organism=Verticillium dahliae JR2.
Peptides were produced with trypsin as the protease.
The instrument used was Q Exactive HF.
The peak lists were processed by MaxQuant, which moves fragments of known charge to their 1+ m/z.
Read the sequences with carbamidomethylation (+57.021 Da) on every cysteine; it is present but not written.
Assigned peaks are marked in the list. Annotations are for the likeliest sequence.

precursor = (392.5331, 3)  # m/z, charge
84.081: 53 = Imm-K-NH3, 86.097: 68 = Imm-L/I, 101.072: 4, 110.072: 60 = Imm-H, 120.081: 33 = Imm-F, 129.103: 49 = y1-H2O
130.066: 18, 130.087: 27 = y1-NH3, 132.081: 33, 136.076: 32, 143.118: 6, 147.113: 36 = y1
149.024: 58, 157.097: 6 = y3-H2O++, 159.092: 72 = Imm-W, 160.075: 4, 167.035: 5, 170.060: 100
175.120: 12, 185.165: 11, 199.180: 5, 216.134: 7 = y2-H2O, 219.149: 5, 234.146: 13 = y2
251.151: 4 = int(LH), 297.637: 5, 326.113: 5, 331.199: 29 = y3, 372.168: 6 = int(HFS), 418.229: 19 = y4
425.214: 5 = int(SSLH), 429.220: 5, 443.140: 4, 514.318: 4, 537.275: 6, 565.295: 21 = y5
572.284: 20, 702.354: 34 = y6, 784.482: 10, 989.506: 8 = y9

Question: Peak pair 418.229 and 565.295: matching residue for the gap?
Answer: The gap amounts to 147.066; the matching residue is phenylalanine (F) at residue mass 147.068.

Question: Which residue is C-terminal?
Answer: Lysine (K)

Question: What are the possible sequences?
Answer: WSSLHFSPSK
Chance of being right: 99%

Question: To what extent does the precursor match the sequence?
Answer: The expected m/z is 392.5330, making the error +0.3 ppm.

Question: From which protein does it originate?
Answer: Alcohol acetyltransferase (BJF96_g8919, A0AA44WBI1), residues 247 to 256; number of other genes with the same peptide: 1.

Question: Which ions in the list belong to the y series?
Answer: y1, y2, y3, y4, y5, y6 and y9.